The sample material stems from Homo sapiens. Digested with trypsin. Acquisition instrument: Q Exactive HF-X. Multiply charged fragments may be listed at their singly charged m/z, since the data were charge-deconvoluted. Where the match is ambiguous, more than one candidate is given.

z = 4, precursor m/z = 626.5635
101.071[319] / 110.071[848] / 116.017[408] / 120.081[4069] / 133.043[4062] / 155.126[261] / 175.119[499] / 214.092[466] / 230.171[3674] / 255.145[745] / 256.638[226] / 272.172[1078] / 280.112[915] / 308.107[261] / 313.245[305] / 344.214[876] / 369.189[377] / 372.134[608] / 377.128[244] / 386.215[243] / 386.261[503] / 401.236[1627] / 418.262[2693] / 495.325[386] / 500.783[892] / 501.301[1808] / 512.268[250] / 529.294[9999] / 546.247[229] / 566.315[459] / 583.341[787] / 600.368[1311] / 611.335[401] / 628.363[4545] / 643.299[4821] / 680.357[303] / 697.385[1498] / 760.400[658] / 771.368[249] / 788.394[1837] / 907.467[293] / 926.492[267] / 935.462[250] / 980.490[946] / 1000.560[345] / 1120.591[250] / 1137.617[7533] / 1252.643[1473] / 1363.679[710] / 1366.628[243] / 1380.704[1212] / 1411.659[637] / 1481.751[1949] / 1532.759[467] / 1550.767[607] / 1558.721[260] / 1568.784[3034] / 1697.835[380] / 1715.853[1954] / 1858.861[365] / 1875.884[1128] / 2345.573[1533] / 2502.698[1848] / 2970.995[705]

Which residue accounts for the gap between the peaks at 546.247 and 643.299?
The gap amounts to 97.052; the matching residue is proline (P) at residue mass 97.053.

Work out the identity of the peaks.
y(1) +R 175.12, y(2) +P 272.17, y(3) +N 386.22, y(4) +C[Carbamidomethyl] 546.25, y(5) +P 643.30, y(6) +K[TMT6plex] 1000.56, y(6)^2 500.78, y(7) +H 1137.62, y(8) +D 1252.64, y(9) +Q 1380.70, y(10) +T 1481.75, y(11) +S 1568.78, y(12) +F 1715.85, y(13) +C[Carbamidomethyl] 1875.88, b(1) +[TMT6plex]-N 344.21, b(2) +G 401.24, b(3) +Q 529.29, b(4) +V 628.36, b(5) +C[Carbamidomethyl] 788.39, b(6) +F 935.46, b(10) 1366.63, y(2)-NH3 255.15, y(3)-NH3 369.19, y(7)-NH3 1120.59, y(9)-NH3 1363.68, y(11)-H2O 1550.77, y(12)-H2O 1697.84, y(13)-NH3 1858.86, b(3)-NH3 512.27, b(4)-NH3 611.34, b(5)-NH3 771.37, a(3) 501.30, a(4) 600.37, a(5) 760.40, a(6) 907.47, int. C[Carbamidomethyl]F-CO 280.11, int. C[Carbamidomethyl]F 308.11, int. PC[Carbamidomethyl]N 372.13, int. HK[TMT6plex] 495.33, imm Q 101.07, imm H 110.07, imm F 120.08, imm C(cam) 133.04, tag ion 230.17

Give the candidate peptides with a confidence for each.
[TMT6plex]-NGQVC[Carbamidomethyl]FSTQDHK[TMT6plex]PC[Carbamidomethyl]NPR
Confidence in the match: confident, 99%

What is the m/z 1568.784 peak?
The peak at m/z 1568.784 is the ion y(11), which here means the last 11 residues (STQDHKPCNPR), charge 1+.

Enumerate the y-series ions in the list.
y1, y2, y3, y4, y5, y6, y7, y8, y9, y10, y11, y12 and y13.